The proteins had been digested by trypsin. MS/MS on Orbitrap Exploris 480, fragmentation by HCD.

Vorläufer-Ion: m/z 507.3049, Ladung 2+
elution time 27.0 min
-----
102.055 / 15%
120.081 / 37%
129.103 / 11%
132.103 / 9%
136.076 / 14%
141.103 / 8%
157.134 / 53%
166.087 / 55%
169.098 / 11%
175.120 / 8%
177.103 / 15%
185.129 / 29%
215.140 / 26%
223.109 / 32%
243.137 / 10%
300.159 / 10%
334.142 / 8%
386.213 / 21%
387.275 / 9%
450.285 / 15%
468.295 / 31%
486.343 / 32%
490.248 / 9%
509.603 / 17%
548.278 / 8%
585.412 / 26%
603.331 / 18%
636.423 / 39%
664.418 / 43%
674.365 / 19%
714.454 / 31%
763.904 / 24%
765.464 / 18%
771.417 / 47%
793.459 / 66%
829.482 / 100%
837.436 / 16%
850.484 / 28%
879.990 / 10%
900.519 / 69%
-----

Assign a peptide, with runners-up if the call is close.
IADEVVRVI
Conf.: 99%
Alternative assignments: none

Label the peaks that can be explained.
132.103 (y1), 387.275 (y3), 486.343 (y4), 585.412 (y5), 714.454 (y6), 829.482 (y7), 900.519 (y8), 185.129 (b2), 300.159 (b3), 157.134 (a2), 102.055 (immonium E)

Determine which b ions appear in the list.
b2 and b3.

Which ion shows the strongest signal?
At m/z 829.482: y7, corresponding to the last 7 residues (DEVVRVI), charge 1+.

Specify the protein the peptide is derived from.
Asp23/Gls24 family envelope stress response protein (GFC01_07430, A0A6N7IR92, Desulfofundulus thermobenzoicus), residues 21 to 29; number of other genes with the same peptide: 1.